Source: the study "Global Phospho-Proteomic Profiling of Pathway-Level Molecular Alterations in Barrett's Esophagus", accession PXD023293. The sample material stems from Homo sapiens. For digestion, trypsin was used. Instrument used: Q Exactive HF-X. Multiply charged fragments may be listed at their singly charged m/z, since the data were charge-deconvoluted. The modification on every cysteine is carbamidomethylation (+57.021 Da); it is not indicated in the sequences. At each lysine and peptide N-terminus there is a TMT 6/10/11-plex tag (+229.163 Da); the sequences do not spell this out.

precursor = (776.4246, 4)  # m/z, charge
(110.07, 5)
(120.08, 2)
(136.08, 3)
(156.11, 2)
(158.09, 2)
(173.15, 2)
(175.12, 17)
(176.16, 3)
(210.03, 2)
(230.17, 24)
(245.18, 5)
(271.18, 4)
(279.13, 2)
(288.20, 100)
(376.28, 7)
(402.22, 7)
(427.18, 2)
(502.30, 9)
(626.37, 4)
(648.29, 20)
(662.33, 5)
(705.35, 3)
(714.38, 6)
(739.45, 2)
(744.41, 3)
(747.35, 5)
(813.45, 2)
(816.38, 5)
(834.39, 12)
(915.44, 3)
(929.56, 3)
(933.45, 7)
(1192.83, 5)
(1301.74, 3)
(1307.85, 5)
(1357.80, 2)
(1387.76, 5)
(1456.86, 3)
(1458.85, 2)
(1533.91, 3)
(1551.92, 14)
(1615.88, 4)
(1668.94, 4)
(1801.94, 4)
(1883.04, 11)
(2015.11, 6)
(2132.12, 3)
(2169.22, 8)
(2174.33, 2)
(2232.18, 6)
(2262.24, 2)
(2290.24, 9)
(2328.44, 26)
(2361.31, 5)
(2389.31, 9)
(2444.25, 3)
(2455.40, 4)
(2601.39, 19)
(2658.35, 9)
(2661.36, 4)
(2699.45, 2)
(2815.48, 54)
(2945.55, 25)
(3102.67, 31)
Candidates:
- GDMDVSVPKVEGEMKVPDVDIR | 0.99
Modified residues: only the fixed ones; Precursor mass error: -0.5 ppm; Intensity explained: 66%; Bond coverage: 13 of 21; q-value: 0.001; Organism: Homo sapiens; Measured neutral mass: 3101.669 Da
Peak labels:
(110.07, 5) "?"
(120.08, 2) "?"
(136.08, 3) "?"
(156.11, 2) "?"
(158.09, 2) "y1-NH3"
(173.15, 2) "?"
(175.12, 17) "y1"
(176.16, 3) "?"
(210.03, 2) "?"
(230.17, 24) "tag ion"
(245.18, 5) "?"
(271.18, 4) "y2-NH3"
(279.13, 2) "?"
(288.20, 100) "y2"
(376.28, 7) "?"
(402.22, 7) "b2"
(427.18, 2) "PDVD internal"
(502.30, 9) "y4"
(626.37, 4) "?"
(648.29, 20) "b4"
(662.33, 5) "?"
(705.35, 3) "?"
(714.38, 6) "y6"
(739.45, 2) "?"
(744.41, 3) "y11++"
(747.35, 5) "b5"
(813.45, 2) "y7"
(816.38, 5) "b6-H2O"
(834.39, 12) "b6"
(915.44, 3) "b7-H2O"
(929.56, 3) "?"
(933.45, 7) "b7"
(1192.83, 5) "?"
(1301.74, 3) "y9"
(1307.85, 5) "?"
(1357.80, 2) "?"
(1387.76, 5) "b9"
(1456.86, 3) "?"
(1458.85, 2) "?"
(1533.91, 3) "?"
(1551.92, 14) "?"
(1615.88, 4) "b11"
(1668.94, 4) "?"
(1801.94, 4) "b13"
(1883.04, 11) "?"
(2015.11, 6) "?"
(2132.12, 3) "?"
(2169.22, 8) "?"
(2174.33, 2) "?"
(2232.18, 6) "?"
(2262.24, 2) "a15"
(2290.24, 9) "b15"
(2328.44, 26) "?"
(2361.31, 5) "a16"
(2389.31, 9) "b16"
(2444.25, 3) "?"
(2455.40, 4) "y18"
(2601.39, 19) "b18"
(2658.35, 9) "?"
(2661.36, 4) "?"
(2699.45, 2) "?"
(2815.48, 54) "b20"
(2945.55, 25) "?"
(3102.67, 31) "parent"